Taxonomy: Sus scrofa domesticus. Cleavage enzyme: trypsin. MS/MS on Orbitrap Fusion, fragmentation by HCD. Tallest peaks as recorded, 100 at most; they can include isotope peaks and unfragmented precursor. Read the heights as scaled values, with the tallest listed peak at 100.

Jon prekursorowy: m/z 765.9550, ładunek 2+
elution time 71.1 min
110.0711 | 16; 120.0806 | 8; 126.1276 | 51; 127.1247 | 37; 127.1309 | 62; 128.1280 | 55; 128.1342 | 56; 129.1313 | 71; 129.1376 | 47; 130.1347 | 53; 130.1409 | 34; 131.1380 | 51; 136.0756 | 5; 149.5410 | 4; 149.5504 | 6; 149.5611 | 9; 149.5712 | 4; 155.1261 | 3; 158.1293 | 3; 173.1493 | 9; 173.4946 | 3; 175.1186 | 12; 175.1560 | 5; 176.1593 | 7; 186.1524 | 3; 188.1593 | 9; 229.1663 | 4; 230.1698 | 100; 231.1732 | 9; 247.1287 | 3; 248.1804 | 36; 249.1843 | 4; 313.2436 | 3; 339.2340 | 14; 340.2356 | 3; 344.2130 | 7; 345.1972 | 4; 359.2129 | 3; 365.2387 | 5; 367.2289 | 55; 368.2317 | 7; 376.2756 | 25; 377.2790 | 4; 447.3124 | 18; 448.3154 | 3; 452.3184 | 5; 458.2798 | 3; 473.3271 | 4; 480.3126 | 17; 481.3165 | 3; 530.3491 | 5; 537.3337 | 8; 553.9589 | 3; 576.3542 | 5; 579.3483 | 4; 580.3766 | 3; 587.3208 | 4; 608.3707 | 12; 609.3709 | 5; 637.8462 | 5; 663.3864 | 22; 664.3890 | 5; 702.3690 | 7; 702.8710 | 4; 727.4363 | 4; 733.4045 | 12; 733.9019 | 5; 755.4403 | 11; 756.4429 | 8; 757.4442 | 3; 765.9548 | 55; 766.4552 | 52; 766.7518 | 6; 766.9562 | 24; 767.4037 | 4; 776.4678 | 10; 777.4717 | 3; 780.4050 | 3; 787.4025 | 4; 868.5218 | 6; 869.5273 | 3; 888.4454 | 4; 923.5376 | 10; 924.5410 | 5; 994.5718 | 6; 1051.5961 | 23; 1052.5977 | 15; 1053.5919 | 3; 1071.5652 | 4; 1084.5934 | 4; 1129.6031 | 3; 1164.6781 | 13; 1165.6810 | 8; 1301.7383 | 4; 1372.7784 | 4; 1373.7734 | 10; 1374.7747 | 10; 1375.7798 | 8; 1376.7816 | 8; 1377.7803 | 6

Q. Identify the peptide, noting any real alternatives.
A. (+229.16)-HIGAFISEAK(+229.16)
Posterior probability: 99%

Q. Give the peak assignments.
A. 110.0711 imm. H, 120.0806 imm. F, 126.1276 reporter, 127.1247 reporter, 127.1309 reporter, 128.1280 reporter, 128.1342 reporter, 129.1313 reporter, 129.1376 reporter, 130.1347 reporter, 130.1409 reporter, 131.1380 reporter, 230.1698 whole tag, 231.1732 whole tag isotope, 339.2340 a1, 340.2356 a1 isotope, 367.2289 b1, 368.2317 b1 isotope, 376.2756 y1, 377.2790 y1 isotope, 447.3124 y2, 448.3154 y2 isotope, 452.3184 a2, 480.3126 b2, 481.3165 b2 isotope, 537.3337 b3, 576.3542 y3, 580.3766 a4, 608.3707 b4, 609.3709 b4 isotope, 663.3864 y4, 664.3890 y4 isotope, 755.4403 b5, 756.4429 b5 isotope, 757.4442 b5 2nd isotope, 765.9548 parent^2+, 766.4552 parent^2+ isotope, 766.9562 parent^2+ 2nd isotope, 776.4678 y5, 777.4717 y5 isotope, 868.5218 b6, 869.5273 b6 isotope, 923.5376 y6, 924.5410 y6 isotope, 994.5718 y7, 1051.5961 y8, 1052.5977 y8 isotope, 1053.5919 y8 2nd isotope, 1084.5934 b8, 1164.6781 y9, 1165.6810 y9 isotope

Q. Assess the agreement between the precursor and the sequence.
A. The calculated value is m/z 765.9559, and the resulting error is -1.1 ppm.

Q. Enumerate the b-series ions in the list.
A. b1, b2, b3, b4, b5, b6 and b8.

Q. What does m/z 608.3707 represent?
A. m/z 608.3707 is assigned as b4, that is, the first 4 residues (HIGA), charge 1+.